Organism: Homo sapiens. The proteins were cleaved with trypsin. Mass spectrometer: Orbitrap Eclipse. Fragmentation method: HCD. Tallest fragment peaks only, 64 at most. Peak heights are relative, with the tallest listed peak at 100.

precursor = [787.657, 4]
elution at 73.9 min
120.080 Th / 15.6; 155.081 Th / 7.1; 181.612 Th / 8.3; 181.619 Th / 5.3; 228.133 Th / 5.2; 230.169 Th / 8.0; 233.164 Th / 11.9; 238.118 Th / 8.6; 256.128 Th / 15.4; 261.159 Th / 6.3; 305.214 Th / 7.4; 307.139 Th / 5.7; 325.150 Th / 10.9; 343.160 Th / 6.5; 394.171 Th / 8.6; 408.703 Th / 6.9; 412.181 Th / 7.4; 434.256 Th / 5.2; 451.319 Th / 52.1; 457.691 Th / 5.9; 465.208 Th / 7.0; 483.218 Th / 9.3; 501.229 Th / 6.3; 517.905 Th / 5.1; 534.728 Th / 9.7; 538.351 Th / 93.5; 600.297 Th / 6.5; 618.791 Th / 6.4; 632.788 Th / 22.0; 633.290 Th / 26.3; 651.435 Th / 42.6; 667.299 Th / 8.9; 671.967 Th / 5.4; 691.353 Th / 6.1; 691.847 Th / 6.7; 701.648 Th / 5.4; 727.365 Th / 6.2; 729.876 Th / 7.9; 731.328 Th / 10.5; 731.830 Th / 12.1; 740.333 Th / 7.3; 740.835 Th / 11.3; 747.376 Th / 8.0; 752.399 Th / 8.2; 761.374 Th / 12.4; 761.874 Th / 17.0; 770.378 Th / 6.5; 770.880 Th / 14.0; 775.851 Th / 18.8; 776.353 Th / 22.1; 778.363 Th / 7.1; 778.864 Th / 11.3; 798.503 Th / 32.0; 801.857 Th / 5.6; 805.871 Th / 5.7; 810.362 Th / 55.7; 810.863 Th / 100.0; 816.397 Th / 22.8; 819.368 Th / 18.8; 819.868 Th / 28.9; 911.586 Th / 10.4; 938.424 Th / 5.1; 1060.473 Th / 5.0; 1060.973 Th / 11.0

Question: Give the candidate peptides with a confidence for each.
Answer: (+304.21)-SM(+15.99)AHS(+79.97)PGPVSQASPGTSSAVLFLSK(+304.21)
Probability correct: 0.95

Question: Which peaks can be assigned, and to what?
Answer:
120.080,immonium F
155.081,internal PG
233.164,internal LF-CO
238.118,internal ASP-H2O
256.128,internal ASP
261.159,internal LF
305.214,whole tag
343.160,internal SPGT
408.703,b5-H3PO4++
451.319,y1
457.691,b5++
501.229,internal PGTSSA
534.728,b7++
538.351,y2
632.788,b9++
633.290,b9++ 13C
651.435,y3
667.299,b10-H2O++
731.328,b11-H2O++
731.830,b11-H2O++ 13C
740.333,b11++
740.835,b11++ 13C
747.376,b4
770.378,b13-H3PO4++
775.851,b12++
776.353,b12++ 13C
798.503,y4
810.362,b13-H2O++
810.863,b13-H2O++ 13C
816.397,b5-H3PO4
819.368,b13++
819.868,b13++ 13C
911.586,y5
938.424,b16-NH3++
1060.473,b19-H2O++
1060.973,b19-NH3++